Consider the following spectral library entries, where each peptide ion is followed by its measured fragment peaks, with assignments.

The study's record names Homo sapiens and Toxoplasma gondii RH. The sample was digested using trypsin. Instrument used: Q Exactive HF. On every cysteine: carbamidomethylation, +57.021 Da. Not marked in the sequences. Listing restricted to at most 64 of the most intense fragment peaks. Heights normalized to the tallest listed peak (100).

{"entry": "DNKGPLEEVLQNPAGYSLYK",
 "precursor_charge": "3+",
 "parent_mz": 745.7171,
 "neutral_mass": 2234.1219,
 "ions": [[120.081, 5], [136.076, 5, "immonium Y"], [175.119, 4], [201.124, 4, "SL internal"], [310.176, 4, "y2"], [442.212, 4, "b8++"], [449.737, 8, "y8++"], [489.731, 5], [510.299, 9, "y4"], [531.287, 3], [558.786, 9], [561.300, 8], [571.290, 4], [589.301, 4, "PAGYSL internal"], [607.315, 5, "b6-H2O"], [625.329, 9, "b6"], [628.335, 3], [634.329, 4], [641.302, 7], [654.350, 4], [660.331, 4, "b12-H2O++"], [690.345, 9], [698.326, 6], [717.336, 5], [720.400, 8], [730.378, 26, "y6"], [735.368, 7], [754.384, 14, "b7"], [762.390, 15], [768.388, 5], [776.404, 9], [801.420, 25, "y7"], [808.413, 11], [819.451, 19], [823.399, 7], [839.365, 7], [849.394, 11], [853.421, 4], [861.454, 9], [865.404, 11, "b8-H2O"], [869.421, 6], [881.427, 6, "y8-NH3"], [883.412, 49, "b8"], [885.409, 8], [898.470, 100, "y8"], [917.460, 11], [948.465, 5], [954.473, 16, "b18-H2O++"], [965.470, 34, "b9-NH3"], [979.500, 43], [982.481, 30, "b9"], [1008.512, 16], [1012.509, 35, "y9"], [1015.525, 17], [1038.502, 7], [1064.534, 6], [1080.524, 8], [1095.579, 12, "b10"], [1106.559, 18], [1117.571, 8], [1123.539, 24, "y10-NH3"], [1131.580, 7], [1140.584, 9, "y10"], [1188.617, 11]]}
Confidence: confident, 99%

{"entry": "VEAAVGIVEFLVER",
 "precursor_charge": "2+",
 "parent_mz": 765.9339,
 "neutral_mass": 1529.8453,
 "ions": [[120.081, 2, "immonium F"], [175.120, 1, "y1"], [201.124, 1, "a2"], [229.119, 3, "b2"], [300.156, 5, "b3"], [343.199, 1, "a4"], [371.192, 4, "b4"], [428.215, 1], [639.371, 3], [641.342, 1], [663.383, 8, "y5"], [738.469, 10], [784.915, 2], [790.417, 3], [792.426, 9, "y6"], [891.499, 26, "y7"], [1004.574, 10, "y8"], [1061.602, 100, "y9"], [1068.556, 4], [1160.670, 33, "y10"], [1231.703, 12, "y11"], [1302.736, 19, "y12"]]}
Confidence: confident, 99%

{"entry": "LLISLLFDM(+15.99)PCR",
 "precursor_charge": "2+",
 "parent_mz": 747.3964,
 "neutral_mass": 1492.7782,
 "ions": [[110.072, 2], [120.081, 6, "immonium F"], [129.103, 3], [136.076, 3], [147.113, 1], [159.084, 4], [173.129, 2], [175.120, 4, "y1"], [183.150, 2], [197.129, 1], [199.181, 9, "a2"], [201.124, 3], [207.113, 1], [211.144, 1], [217.135, 1], [226.120, 1], [227.176, 11, "b2"], [228.136, 2], [242.151, 2], [243.134, 1], [245.128, 2], [246.156, 1], [261.159, 1], [288.204, 2], [296.198, 8, "LIS-H2O internal"], [314.208, 4, "LIS internal"], [340.259, 3, "b3"], [409.282, 7, "b4-H2O"], [415.177, 3, "y3-NH3"], [427.292, 6, "b4"], [430.188, 4], [432.202, 4, "y3"], [495.360, 3], [498.215, 3], [515.242, 23, "y4-CH4SO"], [573.268, 4], [579.237, 12, "y4"], [630.264, 8, "y5-CH4SO"], [695.267, 5], [777.335, 48, "y6-CH4SO"], [841.337, 28, "y6"], [890.423, 41, "y7-CH4SO"], [954.422, 30, "y7"], [1003.499, 16, "y8-CH4SO"], [1024.412, 16], [1090.532, 100, "y9-CH4SO"], [1143.476, 14], [1154.533, 48, "y9"], [1203.617, 28, "y10-CH4SO"], [1268.622, 14]]}
Confidence: confident, 99%